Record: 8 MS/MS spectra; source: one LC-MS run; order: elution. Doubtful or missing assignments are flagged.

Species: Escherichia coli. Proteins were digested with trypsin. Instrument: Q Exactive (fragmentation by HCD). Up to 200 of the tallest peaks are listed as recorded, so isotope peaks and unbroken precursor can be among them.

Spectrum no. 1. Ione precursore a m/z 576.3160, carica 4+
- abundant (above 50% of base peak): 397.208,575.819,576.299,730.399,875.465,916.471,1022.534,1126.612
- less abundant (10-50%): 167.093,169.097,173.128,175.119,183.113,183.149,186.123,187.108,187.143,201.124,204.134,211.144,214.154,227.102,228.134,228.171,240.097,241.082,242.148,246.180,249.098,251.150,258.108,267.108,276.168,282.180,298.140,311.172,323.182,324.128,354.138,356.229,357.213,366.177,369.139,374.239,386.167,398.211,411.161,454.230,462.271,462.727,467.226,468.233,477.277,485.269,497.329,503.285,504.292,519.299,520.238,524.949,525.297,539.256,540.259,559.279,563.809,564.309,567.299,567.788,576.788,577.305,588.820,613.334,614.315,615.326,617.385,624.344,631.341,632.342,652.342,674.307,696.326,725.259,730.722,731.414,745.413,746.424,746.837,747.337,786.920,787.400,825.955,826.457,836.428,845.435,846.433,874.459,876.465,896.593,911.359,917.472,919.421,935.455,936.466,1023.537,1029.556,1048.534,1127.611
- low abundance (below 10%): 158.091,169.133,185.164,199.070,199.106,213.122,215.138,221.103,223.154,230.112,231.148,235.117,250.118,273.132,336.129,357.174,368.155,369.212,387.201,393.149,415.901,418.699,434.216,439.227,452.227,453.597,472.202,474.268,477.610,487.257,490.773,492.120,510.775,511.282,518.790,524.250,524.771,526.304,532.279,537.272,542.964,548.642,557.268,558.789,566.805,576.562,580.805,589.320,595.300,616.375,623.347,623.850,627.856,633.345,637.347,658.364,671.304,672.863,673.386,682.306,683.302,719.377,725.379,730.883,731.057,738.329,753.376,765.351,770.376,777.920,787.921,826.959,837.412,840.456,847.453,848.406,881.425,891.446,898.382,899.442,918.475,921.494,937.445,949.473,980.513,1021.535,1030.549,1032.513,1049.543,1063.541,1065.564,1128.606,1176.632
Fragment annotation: 246.180 y2 +VK, 374.239 y3 +Q, 503.285 y4 +E, 631.341 y5 +Q, 730.399 y6 +V, 845.435 y7 +D, 916.471 y8 +A, 1029.556 y9 +L, 1126.612 y10 +P, 563.809 y10²⁺, 627.856 y11²⁺ +K, 825.955 y15²⁺, 658.364 y17³⁺ +HK[+57.0215], 201.124 b2 +IS, 467.226 b4 +EH, 652.342 b5 +K[+57.0215], 949.473 b8 +PEA, 1048.534 b9 +V, 524.771 b9²⁺, 1176.632 b10 +K, 588.820 b10²⁺, 637.347 b11²⁺ +P, 786.920 b14²⁺ +LAD, 524.949 b14³⁺, 719.377 b19³⁺, 228.171 y2-H2O, 356.229 y3-H2O, 357.213 y3-NH3, 485.269 y4-H2O, 613.334 y5-H2O, 614.315 y5-NH3, 899.442 y8-NH3, 183.113 b2-H2O, 777.920 b14-H2O²⁺, 173.128 a2, 439.227 a4, 624.344 a5, 282.180 internal PLA, 298.140 internal PEA, 336.129 internal SEH-H2O, 354.138 internal SEH, 357.174 internal VQE, 368.155 internal QEQ-H2O, 386.167 internal QEQ, 397.208 internal PEAV, 434.216 internal EHK[+57.0215]-H2O, 452.227 internal EHK[+57.0215], 472.202 internal DVQE, 539.256 internal SEHK[+57.0215], 398.211 internal PEAV+i, 504.292 y4+i, 540.259 internal SEHK[+57.0215]+i, 564.309 y10²⁺+i, 589.320 b10²⁺+i, 632.342 y5+i, 633.345 y5+2i, 826.457 y15²⁺+i, 826.959 y15²⁺+2i, 846.433 y7+i, 917.472 y8+i, 918.475 y8+2i, 1049.543 b9+i, 1127.611 y10+i, 1128.606 y10+2i
Ranking:
  ISEHK[+57.0215]PEAVKPLADVQEQVK, low
  ISEH[+57.0215]KPEAVKPLADVQEQVK, very low
  [+57.0215]-ISEHKPEAVKPLADVQEQVK, very low
The site of the modification is ambiguous.

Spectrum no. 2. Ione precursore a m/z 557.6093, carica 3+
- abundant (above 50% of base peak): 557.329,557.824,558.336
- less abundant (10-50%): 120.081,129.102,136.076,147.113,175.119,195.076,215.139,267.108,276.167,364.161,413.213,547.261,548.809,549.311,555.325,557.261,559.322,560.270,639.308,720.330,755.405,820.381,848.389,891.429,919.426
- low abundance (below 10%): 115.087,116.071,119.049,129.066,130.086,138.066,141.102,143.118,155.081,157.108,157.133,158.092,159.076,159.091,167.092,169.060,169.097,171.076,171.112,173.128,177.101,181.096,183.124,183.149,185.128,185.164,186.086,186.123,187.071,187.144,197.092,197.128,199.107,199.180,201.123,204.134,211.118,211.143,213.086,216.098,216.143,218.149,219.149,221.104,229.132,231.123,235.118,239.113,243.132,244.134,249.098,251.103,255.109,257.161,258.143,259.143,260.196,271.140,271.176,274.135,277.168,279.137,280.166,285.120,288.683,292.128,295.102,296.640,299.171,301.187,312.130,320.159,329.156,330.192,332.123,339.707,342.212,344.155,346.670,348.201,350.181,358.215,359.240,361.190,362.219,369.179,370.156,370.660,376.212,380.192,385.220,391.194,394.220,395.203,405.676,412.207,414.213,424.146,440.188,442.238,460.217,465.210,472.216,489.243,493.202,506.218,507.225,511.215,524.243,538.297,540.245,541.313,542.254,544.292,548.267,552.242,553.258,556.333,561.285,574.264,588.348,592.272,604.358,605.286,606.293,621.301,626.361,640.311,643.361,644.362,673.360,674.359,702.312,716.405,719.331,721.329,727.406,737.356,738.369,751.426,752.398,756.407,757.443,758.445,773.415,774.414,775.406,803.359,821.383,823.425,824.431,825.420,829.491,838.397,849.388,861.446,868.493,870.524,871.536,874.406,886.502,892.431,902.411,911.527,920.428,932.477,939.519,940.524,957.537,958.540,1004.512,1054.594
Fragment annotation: 147.113 y1 +K, 413.213 y3 +HE, 542.254 y4 +E, 639.308 y5 +P, 320.159 y5²⁺, 752.398 y6 +L, 823.425 y7 +A, 329.156 b2 +[+57.0215]-DR, 442.238 b3 +I, 279.137 b4²⁺ +D, 720.330 b5 +Y, 848.389 b6 +Q, 919.426 b7 +A, 460.217 b7²⁺, 129.102 y1-H2O, 130.086 y1-NH3, 258.143 y2-H2O, 395.203 y3-H2O, 524.243 y4-H2O, 621.301 y5-H2O, 312.130 b2-NH3, 540.245 b4-NH3, 891.429 a7, 364.161 internal PEH, 385.220 internal RID, 493.202 internal PEHE, 136.076 imm(Y), 414.213 y3+i, 640.311 y5+i, 721.329 b5+i, 824.431 y7+i, 849.388 b6+i, 892.431 a7+i, 920.428 b7+i
Ranking:
  [+57.0215]-DRIDYQALPEHEK, low
  D[+57.0215]RIDYQALPEHEK, very low
  DRID[+57.0215]YQALPEHEK, very low
The site of the modification is ambiguous.

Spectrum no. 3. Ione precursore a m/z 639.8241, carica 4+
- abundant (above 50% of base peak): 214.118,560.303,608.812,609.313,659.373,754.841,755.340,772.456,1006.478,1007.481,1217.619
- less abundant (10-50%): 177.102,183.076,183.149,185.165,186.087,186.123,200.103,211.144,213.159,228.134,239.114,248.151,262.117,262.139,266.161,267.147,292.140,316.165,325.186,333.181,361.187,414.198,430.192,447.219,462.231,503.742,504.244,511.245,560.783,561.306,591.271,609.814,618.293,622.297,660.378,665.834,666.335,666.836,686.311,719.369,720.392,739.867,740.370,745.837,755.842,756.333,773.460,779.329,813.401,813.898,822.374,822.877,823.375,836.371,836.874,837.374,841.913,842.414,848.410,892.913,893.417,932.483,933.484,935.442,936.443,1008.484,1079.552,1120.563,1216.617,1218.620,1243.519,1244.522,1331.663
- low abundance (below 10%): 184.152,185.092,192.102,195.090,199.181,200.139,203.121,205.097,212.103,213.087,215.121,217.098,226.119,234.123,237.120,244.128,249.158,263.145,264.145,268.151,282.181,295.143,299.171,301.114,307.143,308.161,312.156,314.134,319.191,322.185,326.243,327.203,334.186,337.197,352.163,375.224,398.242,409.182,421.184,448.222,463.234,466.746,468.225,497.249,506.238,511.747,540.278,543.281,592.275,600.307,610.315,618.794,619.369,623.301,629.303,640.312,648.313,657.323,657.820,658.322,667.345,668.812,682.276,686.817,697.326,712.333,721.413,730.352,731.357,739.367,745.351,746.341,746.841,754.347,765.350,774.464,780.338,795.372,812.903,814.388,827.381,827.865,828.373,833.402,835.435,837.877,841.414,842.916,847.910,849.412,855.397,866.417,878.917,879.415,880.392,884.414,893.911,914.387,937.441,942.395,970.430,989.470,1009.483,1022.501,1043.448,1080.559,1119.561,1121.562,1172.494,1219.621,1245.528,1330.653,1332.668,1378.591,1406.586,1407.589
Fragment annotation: 262.139 y2 +DK, 447.219 y4 +NA, 560.303 y5 +L, 659.373 y6 +V, 772.456 y7 +I, 266.161 b2 +HK, 337.197 b3 +A, 629.303 b5 +EY, 730.352 b6 +T, 511.245 b8²⁺ +PH[+57.0215], 560.783 b9²⁺ +V, 618.293 b10²⁺ +D, 668.812 b11²⁺ +T, 697.326 b12²⁺ +G, 754.841 b13²⁺ +D, 836.371 b14²⁺ +Y, 892.913 b15²⁺ +I, 666.335 b17³⁺ +IV, 244.128 y2-H2O, 430.192 y4-NH3, 543.281 y5-NH3, 248.151 b2-H2O, 319.191 b3-H2O, 745.837 b13-H2O²⁺, 827.865 b14-NH3²⁺, 299.171 internal LNA, 301.114 internal NAD, 326.243 internal IIV, 327.203 internal VLN, 398.242 internal VLNA, 409.182 internal H[+57.0215]VD, 414.198 internal LNAD, 506.238 internal PH[+57.0215]VD, 263.145 y2+i, 448.222 y4+i, 511.747 b8²⁺+i, 561.306 y5+i, 618.794 b10²⁺+i, 660.378 y6+i, 731.357 b6+i, 746.341 b13-H2O²⁺+i, 746.841 b13-H2O²⁺+2i, 755.340 b13²⁺+i, 755.842 b13²⁺+2i, 773.460 y7+i, 774.464 y7+2i, 828.373 b14-NH3²⁺+i, 836.874 b14²⁺+i, 837.374 b14²⁺+2i, 837.877 b14²⁺+3i, 893.417 b15²⁺+i, 893.911 b15²⁺+2i
Ranking:
  HKAEYTPH[+57.0215]VDTGDYIIVLNADK, medium

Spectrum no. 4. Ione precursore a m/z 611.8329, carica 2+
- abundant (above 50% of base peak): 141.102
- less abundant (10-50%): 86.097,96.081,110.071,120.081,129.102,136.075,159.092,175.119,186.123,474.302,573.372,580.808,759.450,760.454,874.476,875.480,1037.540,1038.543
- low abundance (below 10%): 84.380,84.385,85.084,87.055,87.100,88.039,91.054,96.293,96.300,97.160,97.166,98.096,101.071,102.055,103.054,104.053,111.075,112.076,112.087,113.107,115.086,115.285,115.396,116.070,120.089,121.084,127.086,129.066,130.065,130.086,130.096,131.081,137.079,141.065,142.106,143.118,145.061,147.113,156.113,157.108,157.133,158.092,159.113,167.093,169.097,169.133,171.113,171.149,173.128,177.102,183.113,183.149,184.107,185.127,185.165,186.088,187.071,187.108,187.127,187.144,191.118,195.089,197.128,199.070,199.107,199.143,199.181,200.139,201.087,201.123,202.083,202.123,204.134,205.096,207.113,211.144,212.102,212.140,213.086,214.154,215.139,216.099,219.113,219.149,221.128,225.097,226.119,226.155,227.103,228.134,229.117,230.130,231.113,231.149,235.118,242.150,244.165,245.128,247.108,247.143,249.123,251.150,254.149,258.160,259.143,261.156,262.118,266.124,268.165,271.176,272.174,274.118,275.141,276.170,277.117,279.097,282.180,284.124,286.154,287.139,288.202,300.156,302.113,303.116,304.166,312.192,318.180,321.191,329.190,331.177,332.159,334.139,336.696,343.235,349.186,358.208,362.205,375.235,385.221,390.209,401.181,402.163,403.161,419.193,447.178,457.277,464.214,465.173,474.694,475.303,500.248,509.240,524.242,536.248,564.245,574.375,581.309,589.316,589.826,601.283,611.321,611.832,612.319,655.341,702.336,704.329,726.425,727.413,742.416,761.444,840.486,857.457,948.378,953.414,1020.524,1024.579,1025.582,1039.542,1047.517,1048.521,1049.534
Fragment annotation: 175.119 y1 +R, 288.202 y2 +L, 375.235 y3 +S, 474.302 y4 +V, 573.372 y5 +V, 759.450 y6 +W, 874.476 y7 +D, 1037.540 y8 +Y, 186.123 b1 +[+57.0215]-K, 349.186 b2 +Y, 464.214 b3 +D, 157.108 y1-H2O, 158.092 y1-NH3, 271.176 y2-NH3, 358.208 y3-NH3, 457.277 y4-NH3, 857.457 y7-NH3, 331.177 b2-H2O, 332.159 b2-NH3, 321.191 a2, 611.832 precursor²⁺, 159.113 internal VS-CO, 169.097 internal VS-H2O, 171.149 internal VV-CO, 173.128 internal SL-CO, 183.113 internal SL-H2O, 187.108 internal VS, 199.143 internal VV, 201.123 internal SL, 258.160 internal WV-CO, 274.118 internal DW-CO, 279.097 internal YD, 286.154 internal WV, 302.113 internal DW, 385.221 internal WVV, 401.181 internal DWV, 465.173 internal YDW, 500.248 internal DWVV, 564.245 internal YDWV, 86.097 imm(L/I), 88.039 imm(D), 112.087 imm(R-NH3), 136.075 imm(Y), 159.092 imm(W), 87.100 imm(L/I)+i, 137.079 imm(Y)+i, 187.127 b1+i, 303.116 internal DW+i, 475.303 y4+i, 574.375 y5+i, 760.454 y6+i, 875.480 y7+i, 1038.543 y8+i, 1039.542 y8+2i
Ranking:
  [+57.0215]-KYDWVVSLR, medium
  K[+57.0215]YDWVVSLR, very low
The site of the modification is ambiguous.
Source protein: GMP synthase [glutamine-hydrolyzing] (guaA, P64295)

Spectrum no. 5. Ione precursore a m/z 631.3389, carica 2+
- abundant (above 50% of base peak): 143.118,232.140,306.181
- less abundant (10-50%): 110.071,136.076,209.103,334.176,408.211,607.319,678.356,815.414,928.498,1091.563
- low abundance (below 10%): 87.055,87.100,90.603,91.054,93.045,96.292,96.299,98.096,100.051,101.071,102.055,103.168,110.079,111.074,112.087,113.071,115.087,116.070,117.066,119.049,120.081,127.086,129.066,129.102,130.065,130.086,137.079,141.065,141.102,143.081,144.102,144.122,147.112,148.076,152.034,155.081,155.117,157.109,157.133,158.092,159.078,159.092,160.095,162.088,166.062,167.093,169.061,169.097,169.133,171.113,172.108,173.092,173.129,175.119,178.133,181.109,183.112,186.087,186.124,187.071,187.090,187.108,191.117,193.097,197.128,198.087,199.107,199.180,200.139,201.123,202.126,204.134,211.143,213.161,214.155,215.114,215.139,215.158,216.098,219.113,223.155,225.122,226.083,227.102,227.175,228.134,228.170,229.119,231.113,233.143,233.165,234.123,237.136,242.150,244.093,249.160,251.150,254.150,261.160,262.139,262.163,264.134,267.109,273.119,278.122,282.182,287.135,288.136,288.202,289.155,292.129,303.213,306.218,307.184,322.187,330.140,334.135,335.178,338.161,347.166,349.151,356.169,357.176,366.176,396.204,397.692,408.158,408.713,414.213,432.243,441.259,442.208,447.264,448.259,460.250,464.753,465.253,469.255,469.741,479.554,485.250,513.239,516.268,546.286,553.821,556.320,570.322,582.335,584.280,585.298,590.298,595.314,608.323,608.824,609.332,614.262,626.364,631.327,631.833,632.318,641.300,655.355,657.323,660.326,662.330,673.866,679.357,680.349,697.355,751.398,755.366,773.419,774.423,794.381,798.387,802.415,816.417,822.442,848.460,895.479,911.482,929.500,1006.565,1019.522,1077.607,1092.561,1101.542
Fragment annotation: 175.119 y1 +R, 232.140 y2 +G, 347.166 y3 +D, 460.250 y4 +L, 607.319 y5 +F, 678.356 y6 +A, 815.414 y7 +H, 408.211 y7²⁺, 928.498 y8 +L, 464.753 y8²⁺, 1091.563 y9 +Y, 546.286 y9²⁺, 171.113 b1 +[+57.0215]-I, 334.176 b2 +Y, 447.264 b3 +L, 655.355 b5 +HA, 157.109 y1-H2O, 158.092 y1-NH3, 215.114 y2-NH3, 330.140 y3-NH3, 590.298 y5-NH3, 798.387 y7-NH3, 143.118 a1, 306.181 a2, 181.109 internal HA-CO, 191.117 internal AF-CO, 201.123 internal LD-CO, 209.103 internal HA, 219.113 internal AF, 223.155 internal LH-CO, 229.119 internal LD, 233.165 internal FL-CO, 251.150 internal LH, 261.160 internal FL, 322.187 internal LHA, 356.169 internal HAF, 414.213 internal YLH, 469.255 internal LHAF, 485.250 internal YLHA, 110.071 imm(H), 112.087 imm(R-NH3), 120.081 imm(F), 136.076 imm(Y), 111.074 imm(H)+i, 137.079 imm(Y)+i, 144.122 a1+i, 202.126 internal LD-CO+i, 233.143 y2+i, 262.163 internal FL+i, 307.184 a2+i, 335.178 b2+i, 408.713 y7²⁺+i, 465.253 y8²⁺+i, 608.323 y5+i, 609.332 y5+2i, 679.357 y6+i, 816.417 y7+i, 929.500 y8+i, 1092.561 y9+i
Ranking:
  [+57.0215]-IYLHAFLDGR, fairly high
Molecular formula: C59H88N16O15
Theoretical neutral mass: 1260.6615 Da
Cleavages seen: 9 of 9
Source protein: 2,3-bisphosphoglycerate-independent phosphoglycerate mutase (gpmI, Q8XDE9)
Stretches of unproven order: none

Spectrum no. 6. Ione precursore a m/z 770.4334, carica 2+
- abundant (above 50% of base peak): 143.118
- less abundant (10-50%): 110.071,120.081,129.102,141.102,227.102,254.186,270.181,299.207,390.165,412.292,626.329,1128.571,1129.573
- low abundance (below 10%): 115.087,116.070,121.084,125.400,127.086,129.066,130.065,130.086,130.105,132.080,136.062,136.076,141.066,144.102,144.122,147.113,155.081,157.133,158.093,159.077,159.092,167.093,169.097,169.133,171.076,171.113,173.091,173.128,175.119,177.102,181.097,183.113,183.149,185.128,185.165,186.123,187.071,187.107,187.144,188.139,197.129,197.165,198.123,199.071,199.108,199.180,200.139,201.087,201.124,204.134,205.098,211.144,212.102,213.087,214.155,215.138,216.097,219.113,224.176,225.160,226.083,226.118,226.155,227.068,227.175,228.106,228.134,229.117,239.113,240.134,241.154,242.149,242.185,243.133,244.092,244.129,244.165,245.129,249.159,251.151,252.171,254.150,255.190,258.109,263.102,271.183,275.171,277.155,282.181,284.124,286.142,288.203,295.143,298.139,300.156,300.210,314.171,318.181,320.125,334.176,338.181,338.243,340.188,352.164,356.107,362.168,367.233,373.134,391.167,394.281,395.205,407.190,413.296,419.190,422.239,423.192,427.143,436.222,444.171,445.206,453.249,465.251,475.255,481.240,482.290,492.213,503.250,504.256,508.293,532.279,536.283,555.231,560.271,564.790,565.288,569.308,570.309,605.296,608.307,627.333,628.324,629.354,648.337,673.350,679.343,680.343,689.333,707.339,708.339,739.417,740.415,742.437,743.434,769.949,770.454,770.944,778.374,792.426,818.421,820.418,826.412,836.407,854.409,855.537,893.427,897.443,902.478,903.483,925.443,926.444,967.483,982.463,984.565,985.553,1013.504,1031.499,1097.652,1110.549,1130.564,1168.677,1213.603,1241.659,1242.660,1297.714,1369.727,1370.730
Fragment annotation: 147.113 y1 +K, 204.134 y2 +G, 275.171 y3 +A, 422.239 y4 +F, 569.308 y5 +F, 626.329 y6 +G, 739.417 y7 +L, 902.478 y8 +Y, 1128.571 y10 +PE, 564.790 y10²⁺, 1241.659 y11 +L, 171.113 b1 +[+57.0215]-I, 299.207 b2 +K, 412.292 b3 +L, 129.102 y1-H2O, 130.086 y1-NH3, 186.123 y2-H2O, 187.107 y2-NH3, 1013.504 y9-H2O, 282.181 b2-NH3, 394.281 b3-H2O, 143.118 a1, 129.066 internal AG, 177.102 internal GF-CO, 183.149 internal LP-CO, 199.108 internal PE-CO, 205.098 internal GF, 211.144 internal LP, 219.113 internal FA, 227.102 internal PE, 242.185 internal KL, 249.159 internal YL-CO, 277.155 internal YL, 295.143 internal FF, 318.181 internal LGF, 334.176 internal YLG, 340.188 internal LPE, 352.164 internal GFF, 390.165 internal PEY, 465.251 internal LGFF, 503.250 internal LPEY, 560.271 internal PEYLG, 707.339 internal PEYLGF, 120.081 imm(F), 136.076 imm(Y), 121.084 imm(F)+i, 130.105 y1-H2O+i, 144.122 a1+i, 228.106 internal PE+i, 300.210 b2+i, 391.167 internal PEY+i, 413.296 b3+i, 504.256 internal LPEY+i, 565.288 y10²⁺+i, 570.309 y5+i, 627.333 y6+i, 708.339 internal PEYLGF+i, 740.415 y7+i, 903.483 y8+i, 1129.573 y10+i, 1242.660 y11+i
Ranking:
  [+57.0215]-IKLPEYLGFFAGK, fairly high
Molecular formula: C76H114N16O18
Theoretical neutral mass: 1538.8497 Da
Cleavages seen: 11 of 12
Source protein: PTS system glucose-specific EIICB component (ptsG, P69788)
Stretches of unproven order: P4-E5

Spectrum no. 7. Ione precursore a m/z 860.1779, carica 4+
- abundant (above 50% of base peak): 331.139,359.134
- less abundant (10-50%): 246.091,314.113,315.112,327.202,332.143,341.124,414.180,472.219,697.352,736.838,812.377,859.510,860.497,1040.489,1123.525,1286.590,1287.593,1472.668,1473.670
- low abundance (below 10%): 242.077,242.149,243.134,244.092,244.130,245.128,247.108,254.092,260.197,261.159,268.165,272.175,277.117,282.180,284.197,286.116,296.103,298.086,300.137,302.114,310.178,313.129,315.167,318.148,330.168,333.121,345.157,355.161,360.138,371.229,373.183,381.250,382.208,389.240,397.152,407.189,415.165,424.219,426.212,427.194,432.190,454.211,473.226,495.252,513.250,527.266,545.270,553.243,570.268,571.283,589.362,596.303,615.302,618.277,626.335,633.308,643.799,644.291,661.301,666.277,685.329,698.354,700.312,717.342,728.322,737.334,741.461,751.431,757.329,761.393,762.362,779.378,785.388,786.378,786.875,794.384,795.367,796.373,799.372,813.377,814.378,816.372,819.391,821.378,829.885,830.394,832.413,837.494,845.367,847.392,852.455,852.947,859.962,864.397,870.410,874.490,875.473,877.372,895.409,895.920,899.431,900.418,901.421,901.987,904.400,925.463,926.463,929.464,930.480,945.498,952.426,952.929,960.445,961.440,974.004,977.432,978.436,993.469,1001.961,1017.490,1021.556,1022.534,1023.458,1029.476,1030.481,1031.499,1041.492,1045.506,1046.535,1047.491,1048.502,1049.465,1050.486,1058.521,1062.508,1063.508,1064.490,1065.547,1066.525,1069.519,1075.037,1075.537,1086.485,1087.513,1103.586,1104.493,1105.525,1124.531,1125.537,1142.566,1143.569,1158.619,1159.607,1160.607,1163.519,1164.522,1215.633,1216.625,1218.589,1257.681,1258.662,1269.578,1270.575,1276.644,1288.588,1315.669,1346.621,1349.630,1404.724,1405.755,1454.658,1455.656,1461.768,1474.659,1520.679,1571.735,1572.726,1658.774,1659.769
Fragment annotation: 260.197 y2 +LK, 389.240 y3 +E, 589.362 y5 +TV, 874.490 y8 +GID, 1021.556 y9 +F, 1215.633 y10 +H[+57.0215], 1461.768 y12 +FV, 852.455 y14²⁺ +EL, 901.987 y15²⁺ +V, 974.004 y17²⁺ +SG, 1075.037 y19²⁺ +SD, 261.159 b2 +IF, 960.445 b8, 1047.491 b9 +S, 1062.508 b19²⁺, 371.229 y3-H2O, 1022.534 y18-H2O²⁺, 1066.525 y19-NH3²⁺, 472.219 b8-NH3²⁺, 1029.476 b9-H2O, 1142.566 b10-H2O, 961.440 b8+i, 1030.481 b9-H2O+i, 1048.502 b9+i, 1075.537 y19²⁺+i, 1143.569 b10-H2O+i
Ranking:
  IFETNHAFSIESDSGVELFVH[+57.0215]FGIDTVELK, very low
  IFETNH[+57.0215]AFSIESDSGVELFVHFGIDTVELK, very low
The site of the modification is ambiguous.

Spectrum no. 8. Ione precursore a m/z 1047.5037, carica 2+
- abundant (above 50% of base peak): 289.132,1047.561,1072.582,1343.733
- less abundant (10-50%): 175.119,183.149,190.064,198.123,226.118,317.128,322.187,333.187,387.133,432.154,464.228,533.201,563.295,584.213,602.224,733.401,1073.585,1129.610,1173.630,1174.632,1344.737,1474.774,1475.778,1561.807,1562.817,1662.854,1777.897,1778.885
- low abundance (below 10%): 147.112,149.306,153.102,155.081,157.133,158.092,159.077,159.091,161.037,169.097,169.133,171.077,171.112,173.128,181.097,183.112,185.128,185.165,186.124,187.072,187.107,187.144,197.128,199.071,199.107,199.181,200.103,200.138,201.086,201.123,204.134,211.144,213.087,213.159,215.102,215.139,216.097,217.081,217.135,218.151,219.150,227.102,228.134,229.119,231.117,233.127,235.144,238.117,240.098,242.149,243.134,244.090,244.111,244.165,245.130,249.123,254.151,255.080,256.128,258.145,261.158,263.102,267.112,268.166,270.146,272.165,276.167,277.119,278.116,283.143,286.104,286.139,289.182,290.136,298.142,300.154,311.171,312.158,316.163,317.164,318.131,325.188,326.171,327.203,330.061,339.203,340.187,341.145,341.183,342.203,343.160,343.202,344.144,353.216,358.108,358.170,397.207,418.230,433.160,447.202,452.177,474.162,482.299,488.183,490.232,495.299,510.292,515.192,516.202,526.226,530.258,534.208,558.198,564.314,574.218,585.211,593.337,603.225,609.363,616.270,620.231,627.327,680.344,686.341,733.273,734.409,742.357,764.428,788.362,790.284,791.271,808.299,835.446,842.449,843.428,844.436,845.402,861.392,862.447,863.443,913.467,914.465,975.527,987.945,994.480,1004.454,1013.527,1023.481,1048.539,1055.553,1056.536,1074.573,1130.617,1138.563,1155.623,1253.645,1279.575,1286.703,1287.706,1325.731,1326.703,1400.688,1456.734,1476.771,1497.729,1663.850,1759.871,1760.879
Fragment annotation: 175.119 y1 +R, 276.167 y2 +T, 333.187 y3 +G, 464.228 y4 +M, 563.295 y5 +V, 733.401 y7 +GL, 862.447 y8 +E, 975.527 y9 +L, 1072.582 y10 +P, 1173.630 y11 +T, 1286.703 y12 +L, 1343.733 y13 +G, 1474.774 y14 +M, 1561.807 y15 +S, 1662.854 y16 +T, 317.128 b2 +[+57.0215]-C[+57.0215]V, 432.154 b3 +D, 533.201 b4 +T, 620.231 b5 +S, 808.299 b7 +MG, 158.092 y1-NH3, 316.163 y3-NH3, 447.202 y4-NH3, 844.436 y8-H2O, 1055.553 y10-NH3, 1155.623 y11-H2O, 1325.731 y13-H2O, 1326.703 y13-NH3, 1759.871 y17-H2O, 515.192 b4-H2O, 602.224 b5-H2O, 790.284 b7-H2O, 190.064 a1, 289.132 a2, 159.077 internal GT, 171.112 internal GL, 181.097 internal TP-H2O, 183.149 internal PL-CO, 185.165 internal LV-CO, 187.072 internal EG, 187.107 internal VD-CO, 187.144 internal LT-CO, 197.128 internal LT-H2O, 199.071 internal DT-H2O, 199.107 internal TP, 211.144 internal PL, 213.159 internal LV, 215.102 internal VD, 215.139 internal LT, 217.081 internal DT, 231.117 internal VM, 243.134 internal LE, 300.154 internal LEG, 340.187 internal PLE, 397.207 internal PLEG, 510.292 internal PLEGL, 609.363 internal PLEGLV, 290.136 a2+i, 318.131 b2+i, 433.160 b3+i, 534.208 b4+i, 603.225 b5-H2O+i, 734.409 y7+i, 863.443 y8+i, 1073.585 y10+i, 1174.632 y11+i, 1287.706 y12+i, 1344.737 y13+i, 1475.778 y14+i, 1476.771 y14+2i, 1562.817 y15+i, 1663.850 y16+i, 1760.879 y17-H2O+i
Ranking:
  [+57.0215]-C[+57.0215]VDTSMGLTPLEGLVMGTR, medium